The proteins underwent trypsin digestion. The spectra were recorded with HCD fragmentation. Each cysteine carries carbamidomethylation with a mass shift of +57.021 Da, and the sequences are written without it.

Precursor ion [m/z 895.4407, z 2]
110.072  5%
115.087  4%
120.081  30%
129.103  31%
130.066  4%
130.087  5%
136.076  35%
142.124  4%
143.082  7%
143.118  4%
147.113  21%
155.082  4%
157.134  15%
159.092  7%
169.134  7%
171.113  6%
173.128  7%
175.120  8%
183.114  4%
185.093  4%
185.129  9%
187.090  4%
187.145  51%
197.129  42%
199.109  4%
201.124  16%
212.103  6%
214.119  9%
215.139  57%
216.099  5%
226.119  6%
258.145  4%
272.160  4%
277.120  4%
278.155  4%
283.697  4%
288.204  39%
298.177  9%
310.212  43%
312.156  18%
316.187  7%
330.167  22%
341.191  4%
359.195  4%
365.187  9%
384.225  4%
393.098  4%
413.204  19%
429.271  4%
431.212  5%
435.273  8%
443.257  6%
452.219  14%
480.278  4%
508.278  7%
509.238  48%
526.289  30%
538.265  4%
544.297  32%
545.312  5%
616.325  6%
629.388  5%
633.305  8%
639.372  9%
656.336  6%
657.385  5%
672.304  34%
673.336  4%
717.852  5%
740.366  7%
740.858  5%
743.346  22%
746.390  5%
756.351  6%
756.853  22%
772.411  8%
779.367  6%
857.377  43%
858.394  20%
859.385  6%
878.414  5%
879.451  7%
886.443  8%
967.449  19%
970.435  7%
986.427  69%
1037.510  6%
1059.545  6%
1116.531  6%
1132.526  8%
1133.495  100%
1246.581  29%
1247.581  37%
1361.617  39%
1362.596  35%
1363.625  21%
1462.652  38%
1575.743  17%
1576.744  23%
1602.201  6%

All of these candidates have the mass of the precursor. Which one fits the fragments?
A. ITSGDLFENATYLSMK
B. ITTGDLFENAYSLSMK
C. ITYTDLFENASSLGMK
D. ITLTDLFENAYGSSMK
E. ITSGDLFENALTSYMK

D

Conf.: very strong, 99%
Matched peaks: 147.113 y1 | 278.155 y2 | 365.187 y3 | 452.219 y4 | 509.238 y5 | 672.304 y6 | 743.346 y7 | 857.377 y8 | 986.427 y9 | 1133.495 y10 | 1246.581 y11 | 1361.617 y12 | 1462.652 y13 | 1575.743 y14 | 215.139 b2 | 429.271 b4 | 544.297 b5 | 657.385 b6 | 129.103 y1-H2O | 130.087 y1-NH3 | 779.367 y14-H2O^2 | 197.129 b2-H2O | 310.212 b3-H2O | 526.289 b5-H2O | 639.372 b6-H2O | 187.145 a2 | 629.388 a6 | 886.443 prec-H2O^2 | 277.120 internal FE | 298.177 internal TLT-H2O | 312.156 internal LTD-H2O | 316.187 internal TLT | 330.167 internal LTD | 431.212 internal TLTD | 120.081 imm(F) | 136.076 imm(Y) | 1247.581 y11 iso1 | 1576.744 y14 iso1